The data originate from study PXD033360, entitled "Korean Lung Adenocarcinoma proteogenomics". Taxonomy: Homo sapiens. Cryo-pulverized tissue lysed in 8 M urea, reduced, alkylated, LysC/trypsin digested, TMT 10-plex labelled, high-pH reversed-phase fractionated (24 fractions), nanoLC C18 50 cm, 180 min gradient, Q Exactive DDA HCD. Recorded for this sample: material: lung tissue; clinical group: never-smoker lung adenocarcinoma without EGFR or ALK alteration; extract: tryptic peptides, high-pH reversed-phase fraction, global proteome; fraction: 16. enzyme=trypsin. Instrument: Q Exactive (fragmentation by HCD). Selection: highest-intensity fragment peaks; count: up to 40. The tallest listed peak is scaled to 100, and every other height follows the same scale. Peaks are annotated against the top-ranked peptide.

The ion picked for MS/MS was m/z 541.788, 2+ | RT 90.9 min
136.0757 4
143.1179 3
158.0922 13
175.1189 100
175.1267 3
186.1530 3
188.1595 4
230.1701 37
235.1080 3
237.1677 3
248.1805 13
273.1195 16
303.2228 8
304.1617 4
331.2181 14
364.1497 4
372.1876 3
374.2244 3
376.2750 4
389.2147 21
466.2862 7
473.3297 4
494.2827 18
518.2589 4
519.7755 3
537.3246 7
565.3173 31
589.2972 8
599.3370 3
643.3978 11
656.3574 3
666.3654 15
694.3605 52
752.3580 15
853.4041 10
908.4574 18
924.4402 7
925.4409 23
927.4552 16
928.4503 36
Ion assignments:
imm. Y 136.08
y1-NH3 158.09
y1 175.12
whole tag 230.17
int(YA) 235.11
y2-NH3 273.12
a1 303.22
b1 331.22
int(YAE) 364.15
y3-NH3 372.19
y3 389.21
a2 466.29
b2 494.28
y4 518.26
a3 537.32
b3 565.32
y5 589.30
a4 666.37
b4 694.36
y6 752.36
b6 908.46
Assignment: (+229.16)-TYAEVDR
Reliability: near certain
Could also be: none
Mods: a TMT 6/10/11-plex tag on the N-terminus
Calculated monoisotopic mass: 1081.5607 Da
Cleavages seen: 5 of 6
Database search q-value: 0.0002
From protein: Formin-binding protein 1 (FNBP1, Q96RU3)
Residues: 233-239
Species: Homo sapiens
Precursor neutral mass: 1081.561 Da
Residues the ladder does not order: V5-D6